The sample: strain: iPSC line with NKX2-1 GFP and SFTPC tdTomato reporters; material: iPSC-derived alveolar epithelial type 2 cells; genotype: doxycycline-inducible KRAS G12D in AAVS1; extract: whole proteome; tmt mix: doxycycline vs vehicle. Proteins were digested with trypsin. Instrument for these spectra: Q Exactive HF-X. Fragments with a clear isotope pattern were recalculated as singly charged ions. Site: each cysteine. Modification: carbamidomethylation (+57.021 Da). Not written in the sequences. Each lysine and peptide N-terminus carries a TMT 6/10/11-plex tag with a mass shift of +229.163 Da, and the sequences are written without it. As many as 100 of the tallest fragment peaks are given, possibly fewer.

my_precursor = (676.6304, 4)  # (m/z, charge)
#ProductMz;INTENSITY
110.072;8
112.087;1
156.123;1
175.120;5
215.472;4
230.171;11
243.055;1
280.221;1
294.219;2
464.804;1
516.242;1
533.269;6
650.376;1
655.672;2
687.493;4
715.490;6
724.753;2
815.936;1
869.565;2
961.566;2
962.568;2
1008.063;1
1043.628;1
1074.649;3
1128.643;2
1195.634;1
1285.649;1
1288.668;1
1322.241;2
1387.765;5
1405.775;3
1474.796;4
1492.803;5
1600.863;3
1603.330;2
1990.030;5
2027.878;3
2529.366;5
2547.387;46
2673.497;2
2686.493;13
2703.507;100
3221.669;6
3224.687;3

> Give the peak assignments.
175.120 (y1 +R); 533.269 (y5); 961.566 (y7 +AK); 1074.649 (y8 +L); 294.219 (b1 2+ +K); 715.490 (b2 +Q); 869.565 (b4 +PG); 1043.628 (b6 +SS); 1405.775 (b10); 1492.803 (b11 +S); 516.242 (y5-NH3); 1387.765 (b10-H2O); 1474.796 (b11-H2O); 687.493 (a2); 2703.507 (p); 110.072 (imm. H); 112.087 (imm. R-NH3); 230.171 (whole tag); 962.568 (y7 iso1)

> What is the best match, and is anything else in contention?
KQPGSSTSSSSHLAKPSSSR
Est. probability: 0.99
Close rivals: none found

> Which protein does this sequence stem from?
ORC ubiquitin ligase 1 (OBI1, Q5W0B1), residues 300 to 319.

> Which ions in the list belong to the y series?
y1, y5, y7 and y8.